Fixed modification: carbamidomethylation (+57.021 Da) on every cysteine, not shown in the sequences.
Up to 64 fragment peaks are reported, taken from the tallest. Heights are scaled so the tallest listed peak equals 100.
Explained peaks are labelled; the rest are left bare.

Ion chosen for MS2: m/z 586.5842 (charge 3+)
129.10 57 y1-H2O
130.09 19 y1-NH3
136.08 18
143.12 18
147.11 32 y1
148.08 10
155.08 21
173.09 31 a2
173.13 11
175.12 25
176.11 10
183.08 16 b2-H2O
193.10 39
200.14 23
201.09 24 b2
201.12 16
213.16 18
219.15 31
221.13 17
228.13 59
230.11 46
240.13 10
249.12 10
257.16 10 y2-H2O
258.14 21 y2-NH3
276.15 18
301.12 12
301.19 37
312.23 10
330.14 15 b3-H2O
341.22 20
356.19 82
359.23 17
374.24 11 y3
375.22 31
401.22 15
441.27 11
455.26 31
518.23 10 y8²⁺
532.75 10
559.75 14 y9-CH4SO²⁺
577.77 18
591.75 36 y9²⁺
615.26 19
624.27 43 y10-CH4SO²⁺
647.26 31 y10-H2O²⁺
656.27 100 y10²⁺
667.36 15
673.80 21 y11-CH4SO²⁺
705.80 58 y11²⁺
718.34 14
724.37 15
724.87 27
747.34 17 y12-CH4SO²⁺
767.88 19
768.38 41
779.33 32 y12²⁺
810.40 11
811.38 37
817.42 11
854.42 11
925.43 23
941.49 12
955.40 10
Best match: EAFVEM[Oxidation]CDDRDVQK (very strong)
Chemical formula: C71H112N20O28S2 | Theoretical neutral mass: 1756.7396 Da | Error: -5.0 ppm | Matched intensity: 39% | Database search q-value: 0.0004 | Measured neutral mass: 1756.731 Da

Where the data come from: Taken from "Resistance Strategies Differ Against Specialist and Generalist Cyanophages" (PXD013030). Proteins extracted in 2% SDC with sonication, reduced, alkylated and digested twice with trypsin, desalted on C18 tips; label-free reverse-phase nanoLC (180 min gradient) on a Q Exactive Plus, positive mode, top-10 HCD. Conditions of this sample: organism: Synechococcus; treatment: uninfected. The protein sample was treated with trypsin for digestion. Precursor fragmentation: HCD.